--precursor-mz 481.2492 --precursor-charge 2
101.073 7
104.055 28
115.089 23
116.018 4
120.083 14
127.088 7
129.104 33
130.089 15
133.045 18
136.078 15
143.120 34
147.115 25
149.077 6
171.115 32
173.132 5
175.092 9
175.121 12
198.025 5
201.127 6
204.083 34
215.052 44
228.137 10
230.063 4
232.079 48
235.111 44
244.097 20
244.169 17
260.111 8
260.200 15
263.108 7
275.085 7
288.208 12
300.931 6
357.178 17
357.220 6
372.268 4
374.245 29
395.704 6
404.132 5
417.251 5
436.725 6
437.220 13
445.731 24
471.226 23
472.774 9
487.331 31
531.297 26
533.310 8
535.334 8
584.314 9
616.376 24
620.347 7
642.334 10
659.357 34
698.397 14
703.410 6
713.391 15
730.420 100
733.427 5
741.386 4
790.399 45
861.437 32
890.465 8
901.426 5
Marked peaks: [(147.12, "y1"), (260.20, "y2"), (374.25, "y3"), (487.33, "y4"), (244.17, "y4^2"), (616.38, "y5"), (730.42, "y6"), (445.73, "y7^2"), (232.08, "b2"), (129.10, "y1-H2O"), (130.09, "y1-NH3"), (357.22, "y3-NH3"), (713.39, "y6-NH3"), (436.73, "y7-H2O^2"), (437.22, "y7-NH3^2"), (204.08, "a2"), (404.13, "int(C[Carbamidomethyl]NE)"), (471.23, "int(NELN)"), (133.05, "Imm-C(cam)")]
Suggested sequence: AC[Carbamidomethyl]NELNIK
Confidence: high
PTMs: carbamidomethylation on C2
Elemental formula: C39H68N12O14S
Calculated mass: 960.4699 Da
Precursor error: +14.5 ppm
Bond coverage: 7 of 7
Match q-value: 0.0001
Precursor neutral mass: 960.484 Da
Order not fixed by the main ion series: none

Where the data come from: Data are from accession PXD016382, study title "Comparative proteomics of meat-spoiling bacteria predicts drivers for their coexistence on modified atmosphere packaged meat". The sample: material: bacterial cells; medium: meat simulation medium; time: exponential growth phase. The digestion used trypsin. Instrument: Q Exactive HF-X (fragmentation by HCD).